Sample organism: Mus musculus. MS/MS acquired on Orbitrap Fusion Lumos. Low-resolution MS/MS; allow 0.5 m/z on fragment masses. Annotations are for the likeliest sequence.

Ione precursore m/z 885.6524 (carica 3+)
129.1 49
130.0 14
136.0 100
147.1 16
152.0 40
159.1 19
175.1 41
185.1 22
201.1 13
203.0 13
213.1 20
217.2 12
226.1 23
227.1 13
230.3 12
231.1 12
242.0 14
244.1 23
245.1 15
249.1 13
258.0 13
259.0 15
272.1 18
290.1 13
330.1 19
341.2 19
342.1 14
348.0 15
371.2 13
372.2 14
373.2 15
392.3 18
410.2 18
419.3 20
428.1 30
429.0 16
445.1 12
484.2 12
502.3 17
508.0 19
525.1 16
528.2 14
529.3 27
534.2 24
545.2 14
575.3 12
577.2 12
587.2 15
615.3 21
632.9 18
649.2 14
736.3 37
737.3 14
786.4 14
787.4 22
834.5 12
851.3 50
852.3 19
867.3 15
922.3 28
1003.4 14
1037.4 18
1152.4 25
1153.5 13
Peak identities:
y1	175.1
y2	290.1
y3	419.3
y4	534.2
y5	649.2
y6	736.3
y7	851.3
y8	922.3
y9	1037.4
y10	1152.4
b2	244.1
b3	373.2
b5	615.3
b7^2+	410.2
b15^2+	867.3
y2-18	272.1
b2-18	226.1
b4-18	484.2
b9-98^2+ or b4	502.3
y6 isotope	737.3
y7 isotope	852.3
y10 isotope	1153.5
Sequence: DKEEIFGS(+79.97)DADSEDDADSDDEDR, probability 80%; else DKEEIFGSDADS(+79.97)EDDADSDDEDR, probability 20%
The site of the modification is ambiguous.
From protein: RNA polymerase II-associated factor 1 homolog (Paf1, Q8K2T8)